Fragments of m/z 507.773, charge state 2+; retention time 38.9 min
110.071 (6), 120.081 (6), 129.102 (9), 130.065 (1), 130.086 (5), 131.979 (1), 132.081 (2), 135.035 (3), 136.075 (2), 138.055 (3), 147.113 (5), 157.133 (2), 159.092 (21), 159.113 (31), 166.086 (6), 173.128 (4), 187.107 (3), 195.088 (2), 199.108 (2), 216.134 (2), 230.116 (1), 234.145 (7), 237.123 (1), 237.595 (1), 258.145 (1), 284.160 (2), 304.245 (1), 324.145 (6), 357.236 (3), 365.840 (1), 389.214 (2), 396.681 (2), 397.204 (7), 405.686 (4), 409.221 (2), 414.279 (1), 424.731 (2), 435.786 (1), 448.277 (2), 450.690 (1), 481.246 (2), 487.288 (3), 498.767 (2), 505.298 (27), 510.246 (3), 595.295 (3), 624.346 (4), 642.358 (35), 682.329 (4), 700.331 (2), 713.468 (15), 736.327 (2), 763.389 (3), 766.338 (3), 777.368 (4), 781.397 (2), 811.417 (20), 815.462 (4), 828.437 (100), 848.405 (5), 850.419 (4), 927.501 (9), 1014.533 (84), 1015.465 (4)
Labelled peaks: 110.07 H immonium, 129.10 y1-H2O, 130.09 y1-NH3, 147.11 y1, 159.09 W immonium, 159.11 a2, 187.11 b2, 195.09 int. HG, 216.13 y2-H2O, 234.15 y2, 324.15 int. WH, 409.22 int. HGTL, 448.28 y4, 487.29 y5-H2O, 498.77 precursor-H2O++, 505.30 y5, 510.25 b4, 624.35 y6-H2O, 642.36 y6, 763.39 b7-H2O, 781.40 b7, 811.42 y7-NH3, 828.44 y7, 850.42 b8-H2O, 927.50 y8, 1014.53 precursor
Matches:
1) SVWHGTLSK (prob. 0.99)
PTMs: none
Molecular formula: C46H71N13O13
Theoretical neutral mass: 1013.5294 Da
Intensity explained: 78%
Backbone bonds with an ion: 7 of 8
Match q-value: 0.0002

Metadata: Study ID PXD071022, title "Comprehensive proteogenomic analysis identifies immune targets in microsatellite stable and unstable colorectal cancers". The sample under study is from Homo sapiens. Sample preparation did not include digestion with a protease. Instrument = Orbitrap Ascend.